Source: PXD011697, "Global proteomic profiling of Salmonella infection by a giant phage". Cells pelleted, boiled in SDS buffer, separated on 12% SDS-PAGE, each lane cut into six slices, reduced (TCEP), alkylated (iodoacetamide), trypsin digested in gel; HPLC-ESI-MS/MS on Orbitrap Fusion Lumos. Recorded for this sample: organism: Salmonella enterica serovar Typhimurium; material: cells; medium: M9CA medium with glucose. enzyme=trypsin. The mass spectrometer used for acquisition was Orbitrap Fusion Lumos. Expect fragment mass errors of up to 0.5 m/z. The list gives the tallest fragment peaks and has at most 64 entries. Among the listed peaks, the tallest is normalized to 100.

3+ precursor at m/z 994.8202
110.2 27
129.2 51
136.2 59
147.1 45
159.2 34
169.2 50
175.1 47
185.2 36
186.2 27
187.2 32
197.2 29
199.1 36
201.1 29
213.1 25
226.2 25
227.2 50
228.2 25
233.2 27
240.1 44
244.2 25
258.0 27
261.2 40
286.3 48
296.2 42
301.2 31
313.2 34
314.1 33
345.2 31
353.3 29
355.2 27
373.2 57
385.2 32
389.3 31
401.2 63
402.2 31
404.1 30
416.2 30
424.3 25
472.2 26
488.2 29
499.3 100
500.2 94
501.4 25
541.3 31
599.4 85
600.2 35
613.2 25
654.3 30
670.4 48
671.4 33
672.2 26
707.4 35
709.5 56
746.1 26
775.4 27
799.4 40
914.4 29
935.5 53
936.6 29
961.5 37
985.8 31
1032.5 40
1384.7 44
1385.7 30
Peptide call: (carb)-MNIVVAEDLYPESLEGDEPEPLPQVR
Conf.: 0.35
Fragment ions: 136.2: Imm-Y | 147.1: a1 | 175.1: y1 or b1 | 355.2: y6^2 | 385.2: b3-NH3 or y3-NH3 | 499.3: y4 | 654.3: b6-NH3 | 709.5: y6 | 935.5: y8 | 936.6: y8 iso1